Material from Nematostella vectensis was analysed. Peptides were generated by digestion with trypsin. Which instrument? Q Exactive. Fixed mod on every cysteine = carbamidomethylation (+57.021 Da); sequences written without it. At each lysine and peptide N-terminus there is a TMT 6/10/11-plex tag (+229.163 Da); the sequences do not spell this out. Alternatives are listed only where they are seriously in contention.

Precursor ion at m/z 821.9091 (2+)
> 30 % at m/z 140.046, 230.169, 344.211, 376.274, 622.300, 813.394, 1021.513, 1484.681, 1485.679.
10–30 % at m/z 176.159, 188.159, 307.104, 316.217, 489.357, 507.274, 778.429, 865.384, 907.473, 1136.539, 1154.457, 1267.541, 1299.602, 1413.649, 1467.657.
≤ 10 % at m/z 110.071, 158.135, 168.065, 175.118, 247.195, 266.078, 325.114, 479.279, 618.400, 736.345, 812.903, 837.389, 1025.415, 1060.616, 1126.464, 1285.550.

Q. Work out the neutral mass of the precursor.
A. (m/z − 1.00728) × 2 = 1641.804 Da.

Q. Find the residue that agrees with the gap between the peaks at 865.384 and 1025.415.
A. The observed gap, 160.031, agrees with the residue mass of cysteine (C) with carbamidomethylation, 160.031.

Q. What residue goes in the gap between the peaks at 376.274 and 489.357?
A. Between the peaks lies a gap of 113.083, matching leucine or isoleucine (L/I), for which the residue mass is 113.084.

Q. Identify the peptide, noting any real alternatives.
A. NYDNECELK
Chance of being right: 0.99

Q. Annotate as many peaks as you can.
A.
230.169,intact tag
622.300,b3
376.274,y1
813.394,precursor-NH3++
344.211,b1
1021.513,y6
1154.457,b7
489.357,y2
778.429,y4
1136.539,y7
1267.541,b8
865.384,b5
1299.602,y8
907.473,y5
507.274,b2
316.217,a1
736.345,b4
812.903,precursor-H2O++
618.400,y3
837.389,a5
1025.415,b6
479.279,a2
1126.464,a7

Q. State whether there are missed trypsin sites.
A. Zero.

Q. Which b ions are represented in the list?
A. b1, b2, b3, b4, b5, b6, b7 and b8.

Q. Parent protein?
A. Kazal-like domain-containing protein (NEMVEDRAFT_v1g107451, A7S7C6), residues 61 to 69 (other genes whose proteins hold it: 3).

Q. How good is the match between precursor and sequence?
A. The theoretical m/z is 821.9110, which gives an error of -2.3 ppm.